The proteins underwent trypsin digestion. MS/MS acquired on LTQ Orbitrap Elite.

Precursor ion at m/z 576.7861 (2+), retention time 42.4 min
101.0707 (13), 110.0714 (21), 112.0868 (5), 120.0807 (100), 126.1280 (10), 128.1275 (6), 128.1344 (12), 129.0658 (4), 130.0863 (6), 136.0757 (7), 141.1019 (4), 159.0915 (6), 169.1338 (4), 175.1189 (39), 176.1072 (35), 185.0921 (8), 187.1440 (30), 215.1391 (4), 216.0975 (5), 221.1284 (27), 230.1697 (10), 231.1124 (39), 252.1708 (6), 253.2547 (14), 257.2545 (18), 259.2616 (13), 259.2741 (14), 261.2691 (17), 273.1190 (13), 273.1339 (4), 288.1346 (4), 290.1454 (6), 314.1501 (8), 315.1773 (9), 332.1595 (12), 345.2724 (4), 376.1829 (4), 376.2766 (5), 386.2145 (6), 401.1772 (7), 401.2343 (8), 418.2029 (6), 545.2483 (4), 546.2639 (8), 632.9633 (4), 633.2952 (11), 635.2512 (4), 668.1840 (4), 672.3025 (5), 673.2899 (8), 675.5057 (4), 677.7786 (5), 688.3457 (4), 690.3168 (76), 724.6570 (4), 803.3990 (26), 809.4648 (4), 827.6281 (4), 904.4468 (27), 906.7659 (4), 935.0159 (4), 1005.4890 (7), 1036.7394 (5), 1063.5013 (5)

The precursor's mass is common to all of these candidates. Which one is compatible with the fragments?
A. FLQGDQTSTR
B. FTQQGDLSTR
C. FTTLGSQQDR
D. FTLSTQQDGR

FTTLGSQQDR (C). A count of matched b and y ions gives 2 for A, 3 for B, 9 for C and 3 for D.

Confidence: near certain, 99%
Matched peaks: imm(F) 120.0807, y6 690.3168, y1 175.1189, b2-H2O 231.1124, int TL-CO 187.1440, a2 221.1284, y8 904.4468, y7 803.3990, imm(Q) 101.0707, y2-NH3 273.1190, b3-H2O 332.1595, y5 633.2952, y6-NH3 673.2899, y4 546.2639, y9 1005.4890, y3-NH3 401.1772, y2 290.1454, y3 418.2029, int SQ 216.0975, y6-H2O 672.3025, imm(R-NH3) 112.0868, int TL 215.1391